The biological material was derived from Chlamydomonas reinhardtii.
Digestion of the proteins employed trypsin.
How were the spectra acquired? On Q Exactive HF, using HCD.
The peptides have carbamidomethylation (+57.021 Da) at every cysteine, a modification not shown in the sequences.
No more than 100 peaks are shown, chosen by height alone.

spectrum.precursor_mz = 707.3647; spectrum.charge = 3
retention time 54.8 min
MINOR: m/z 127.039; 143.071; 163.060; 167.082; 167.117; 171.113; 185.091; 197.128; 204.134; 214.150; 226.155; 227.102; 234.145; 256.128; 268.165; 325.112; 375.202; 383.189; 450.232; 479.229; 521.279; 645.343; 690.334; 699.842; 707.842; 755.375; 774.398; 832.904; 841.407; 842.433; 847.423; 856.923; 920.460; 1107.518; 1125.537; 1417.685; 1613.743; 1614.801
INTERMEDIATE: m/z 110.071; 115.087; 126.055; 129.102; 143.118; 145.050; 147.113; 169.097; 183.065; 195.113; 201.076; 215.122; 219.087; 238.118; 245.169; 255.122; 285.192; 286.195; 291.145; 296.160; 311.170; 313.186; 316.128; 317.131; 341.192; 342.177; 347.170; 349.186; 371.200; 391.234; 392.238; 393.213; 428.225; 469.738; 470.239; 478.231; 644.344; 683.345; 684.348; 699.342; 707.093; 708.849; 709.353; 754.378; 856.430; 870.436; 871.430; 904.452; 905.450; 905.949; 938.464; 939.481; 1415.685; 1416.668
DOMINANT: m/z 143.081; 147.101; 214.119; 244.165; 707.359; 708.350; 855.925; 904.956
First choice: AAAVPPPTPPGPEPSAPSASHGK - 0.99
Elemental formula: C94H146N26O30
Calculated monoisotopic mass: 2119.0698 Da
Share of listed intensity explained: 62%
Backbone bonds with an ion: 13 of 22
Source protein: adenylate kinase (CHLRE_12g519950v5, A0A2K3D425)
Residues: 2505-2527
Measured neutral mass: 2119.072 Da
Order not shown by the fragments: P6-T8, P9-E13, P17-A19
Peak identities:
110.071 immonium H
115.087 a2
129.102 y1-18
143.081 b2
143.118 int. AV-28
147.113 y1
167.082 int. PS-18
167.117 int. PP-28
169.097 int. AP
171.113 int. AV
185.091 int. PS
195.113 int. PP
197.128 int. VP
204.134 y2
214.119 b3
215.122 b3 13C
227.102 int. PE
238.118 int. PSA-18
256.128 int. PSA
268.165 int. AVP
285.192 a4
286.195 a4 13C
296.160 int. PPT
313.186 b4
341.192 y3
342.177 y7^2+
349.186 int. PPGP
391.234 int. VPPP
393.213 int. PPPT
428.225 y4
450.232 int. PTPPG
469.738 y10^2+
470.239 y10^2+ 13C
478.231 int. PPGPE
683.345 y7
684.348 y7 13C
699.342 y15-18^2+
699.842 y15-18^2+ 13C
707.359 parent^3+
754.378 y8
755.375 y8 13C
841.407 y9
855.925 y18^2+
856.430 y18^2+ 13C
904.452 y19^2+
904.956 y19^2+ 13C
905.450 y19^2+ 13C2
905.949 y19^2+ 13C3
920.460 y10-18
938.464 y10
1415.685 y15